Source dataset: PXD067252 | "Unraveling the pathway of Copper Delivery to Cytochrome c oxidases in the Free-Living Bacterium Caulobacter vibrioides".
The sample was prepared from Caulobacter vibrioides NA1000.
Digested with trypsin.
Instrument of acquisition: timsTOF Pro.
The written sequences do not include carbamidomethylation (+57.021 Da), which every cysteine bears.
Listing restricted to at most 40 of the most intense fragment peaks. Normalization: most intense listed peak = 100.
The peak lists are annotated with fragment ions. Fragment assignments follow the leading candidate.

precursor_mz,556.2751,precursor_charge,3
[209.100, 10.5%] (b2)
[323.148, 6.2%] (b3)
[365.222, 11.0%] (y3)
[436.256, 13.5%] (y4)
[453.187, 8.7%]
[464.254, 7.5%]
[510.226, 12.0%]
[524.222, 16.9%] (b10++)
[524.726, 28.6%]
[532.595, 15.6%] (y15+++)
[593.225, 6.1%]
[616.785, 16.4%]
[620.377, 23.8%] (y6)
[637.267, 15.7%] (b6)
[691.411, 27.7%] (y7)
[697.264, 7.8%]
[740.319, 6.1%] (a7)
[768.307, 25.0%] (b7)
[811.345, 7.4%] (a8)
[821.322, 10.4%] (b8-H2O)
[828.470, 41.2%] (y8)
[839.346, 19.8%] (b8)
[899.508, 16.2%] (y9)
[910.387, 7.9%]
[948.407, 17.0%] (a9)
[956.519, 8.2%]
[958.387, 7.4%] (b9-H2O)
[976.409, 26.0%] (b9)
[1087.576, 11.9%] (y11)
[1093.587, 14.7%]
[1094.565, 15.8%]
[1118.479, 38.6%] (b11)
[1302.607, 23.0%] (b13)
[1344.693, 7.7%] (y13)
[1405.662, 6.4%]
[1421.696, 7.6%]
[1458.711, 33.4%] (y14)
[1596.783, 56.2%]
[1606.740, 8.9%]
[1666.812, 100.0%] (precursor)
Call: AHNEQGMAHAAIAFAK
Estimated confidence: confident, 99%
Modifications: none; Elemental formula: C72H111N23O21S; Calculated monoisotopic mass: 1665.8046 Da; Precursor mass error: -0.7 ppm; Intensity explained: 71%; Bond coverage: 12 of 15; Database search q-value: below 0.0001; Protein: Myo-inositol catabolism protein IolD (iolD, A0A0H3C735); Location: 62-77; Organism: Caulobacter vibrioides; Measured neutral mass: 1665.803 Da; Order not shown by the fragments: E4-Q5, F14-K16